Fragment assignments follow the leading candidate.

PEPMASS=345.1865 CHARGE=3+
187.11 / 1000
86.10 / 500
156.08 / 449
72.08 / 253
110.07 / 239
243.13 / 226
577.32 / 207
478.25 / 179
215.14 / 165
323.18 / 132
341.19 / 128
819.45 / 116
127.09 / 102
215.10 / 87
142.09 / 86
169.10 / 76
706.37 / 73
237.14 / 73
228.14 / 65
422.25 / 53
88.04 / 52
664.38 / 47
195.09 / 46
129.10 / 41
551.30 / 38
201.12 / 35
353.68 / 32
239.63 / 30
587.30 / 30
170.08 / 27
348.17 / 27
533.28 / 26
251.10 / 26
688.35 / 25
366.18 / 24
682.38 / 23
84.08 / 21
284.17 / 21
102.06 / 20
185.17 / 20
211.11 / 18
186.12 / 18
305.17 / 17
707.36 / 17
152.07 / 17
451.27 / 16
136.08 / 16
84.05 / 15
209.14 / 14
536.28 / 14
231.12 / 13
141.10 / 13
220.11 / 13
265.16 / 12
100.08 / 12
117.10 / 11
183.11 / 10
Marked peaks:
| m/z | ion |
|---|---|
| 187.11 | a2 |
| 86.10 | immonium L/I |
| 156.08 | y1 |
| 72.08 | immonium V |
| 110.07 | immonium H |
| 243.13 | int IE |
| 577.32 | y5 |
| 478.25 | y4 |
| 215.14 | int IE-CO |
| 323.18 | y3-H2O |
| 341.19 | y3 |
| 819.45 | y7 |
| 215.10 | b2 |
| 706.37 | y6 |
| 237.14 | int VH |
| 422.25 | int VHGK |
| 88.04 | a1 |
| 195.09 | int HG |
| 353.68 | y6^2+ |
| 239.63 | y4^2+ |
| 348.17 | int EVH-H2O |
| 366.18 | int EVH |
| 84.08 | immonium K-NH3 |
| 284.17 | y2 |
| 102.06 | immonium E |
| 186.12 | int GK |
| 84.05 | immonium E-H2O |
| 209.14 | int VH-CO |
Best match: DVIEVHGKH, 0.99
Modified residues: none | Precursor mass error: +2.3 ppm | Protein's organism: Homo sapiens | Residues whose order the peaks leave open: D1-V2

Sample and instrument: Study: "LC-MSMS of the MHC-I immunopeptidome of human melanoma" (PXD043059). This sample is of Homo sapiens origin. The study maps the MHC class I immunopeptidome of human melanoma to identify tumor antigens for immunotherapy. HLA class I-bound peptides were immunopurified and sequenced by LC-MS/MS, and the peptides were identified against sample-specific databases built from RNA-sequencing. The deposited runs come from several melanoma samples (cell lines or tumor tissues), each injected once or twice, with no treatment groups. Recorded for this sample: extract: MHC class I immunoprecipitated peptides. Peptides analyzed as is, no protease digest. MS/MS acquired on orbitrap.